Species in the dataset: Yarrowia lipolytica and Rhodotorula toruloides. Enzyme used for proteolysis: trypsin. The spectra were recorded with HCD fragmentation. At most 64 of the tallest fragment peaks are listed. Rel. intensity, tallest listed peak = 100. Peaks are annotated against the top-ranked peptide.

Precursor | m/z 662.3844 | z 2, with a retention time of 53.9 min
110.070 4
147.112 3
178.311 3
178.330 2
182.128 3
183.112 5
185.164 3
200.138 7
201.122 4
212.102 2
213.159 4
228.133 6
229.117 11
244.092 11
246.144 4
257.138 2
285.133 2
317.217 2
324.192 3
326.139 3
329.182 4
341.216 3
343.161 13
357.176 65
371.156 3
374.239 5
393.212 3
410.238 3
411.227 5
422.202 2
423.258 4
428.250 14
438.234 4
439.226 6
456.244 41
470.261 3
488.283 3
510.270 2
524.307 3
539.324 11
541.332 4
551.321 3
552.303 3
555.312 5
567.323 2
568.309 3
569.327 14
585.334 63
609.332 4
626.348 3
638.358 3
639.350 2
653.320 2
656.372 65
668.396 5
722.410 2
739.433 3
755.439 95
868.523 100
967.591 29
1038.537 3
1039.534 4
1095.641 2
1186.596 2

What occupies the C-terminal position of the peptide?
K (lysine).

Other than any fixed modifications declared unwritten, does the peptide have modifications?
None.

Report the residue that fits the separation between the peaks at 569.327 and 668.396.
A residue mass of 99.068, that of valine (V), matches the observed gap of 99.069.

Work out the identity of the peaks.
[(147.11, "y1 +K"), (317.22, "y3 +GL"), (374.24, "y4 +G"), (488.28, "y5 +N"), (585.33, "y6 +P"), (656.37, "y7 +A"), (755.44, "y8 +V"), (868.52, "y9 +I"), (967.59, "y10 +V"), (1095.64, "y11 +Q"), (229.12, "b2 +LD"), (357.18, "b3 +Q"), (456.24, "b4 +V"), (569.33, "b5 +I"), (668.40, "b6 +V"), (739.43, "b7 +A"), (568.31, "y6-NH3"), (639.35, "y7-NH3"), (438.23, "b4-H2O"), (551.32, "b5-H2O"), (552.30, "b5-NH3"), (722.41, "b7-NH3"), (201.12, "a2"), (329.18, "a3"), (428.25, "a4"), (541.33, "a5"), (185.16, "int VI-CO"), (200.14, "int QV-CO"), (212.10, "int PN"), (213.16, "int VI"), (228.13, "int QV"), (244.09, "int DQ"), (341.22, "int QVI"), (343.16, "int DQV"), (439.23, "int PNGGL")]

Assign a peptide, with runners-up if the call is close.
LDQVIVAPNGGLK
Confidence in the match: 99%

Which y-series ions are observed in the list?
y1, y3, y4, y5, y6, y7, y8, y9, y10 and y11.

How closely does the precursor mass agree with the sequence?
The error is -1.2 ppm, given a calculated m/z of 662.3852.

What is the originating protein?
Cortical protein marker for cell polarity-domain containing protein (FGENESH: predicted gene_3.445, A0A0K3CB65, Rhodotorula toruloides), residues 645 to 657.